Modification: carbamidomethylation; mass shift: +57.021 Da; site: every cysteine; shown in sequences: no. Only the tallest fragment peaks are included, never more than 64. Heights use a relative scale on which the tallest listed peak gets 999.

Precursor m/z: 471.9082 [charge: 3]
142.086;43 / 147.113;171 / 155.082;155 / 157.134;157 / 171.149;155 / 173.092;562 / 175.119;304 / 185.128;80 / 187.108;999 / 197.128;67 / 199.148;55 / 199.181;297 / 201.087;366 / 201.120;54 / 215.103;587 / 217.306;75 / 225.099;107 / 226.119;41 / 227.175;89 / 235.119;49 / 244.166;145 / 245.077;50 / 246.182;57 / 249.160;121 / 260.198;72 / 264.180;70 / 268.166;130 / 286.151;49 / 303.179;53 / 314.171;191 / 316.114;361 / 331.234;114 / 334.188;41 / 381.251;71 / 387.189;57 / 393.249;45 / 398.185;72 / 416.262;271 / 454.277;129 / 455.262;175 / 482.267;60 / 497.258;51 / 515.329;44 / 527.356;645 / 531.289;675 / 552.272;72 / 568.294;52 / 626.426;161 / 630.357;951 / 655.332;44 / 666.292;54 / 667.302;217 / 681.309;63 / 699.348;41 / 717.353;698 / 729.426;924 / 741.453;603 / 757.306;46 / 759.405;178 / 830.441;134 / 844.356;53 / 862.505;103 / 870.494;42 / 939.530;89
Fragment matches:
147.11 → y_1
197.13 → y_3^2+
246.18 → y_2
393.25 → y_3
862.51 → y_8
Proposed sequence: NGDQHPSATLFVK
Assignment confidence: 90%
PTMs: none
Formula: C62H96N18O20
Calculated monoisotopic mass: 1412.7048 Da
Precursor mass error: -1.5 ppm
Share of listed intensity explained: 3%
Bond coverage: 4 of 12
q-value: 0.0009
Source protein: 1-phosphatidylinositol 4,5-bisphosphate phosphodiesterase delta-1 (PLCD1, P10895)
Position in protein: 739-751
Protein's organism: Bos taurus
Neutral mass: 1412.703 Da
Stretches of unproven order: N1-H5, P6-L10
Likely also present: AEDVPVALK (2+, m/z 471.27): b_2 201.09, y_2 260.20, b_3 316.11, y_3 331.23, y_5 527.36, y_6 626.43, y_7 741.45, y_8 870.49

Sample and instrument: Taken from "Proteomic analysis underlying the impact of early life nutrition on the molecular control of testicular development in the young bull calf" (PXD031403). In terms of species, the sample is from Bos taurus. Recorded for this sample: material: testes parenchyma. Proteins were cut into peptides with trypsin. MS/MS on Q Exactive, fragmentation by HCD.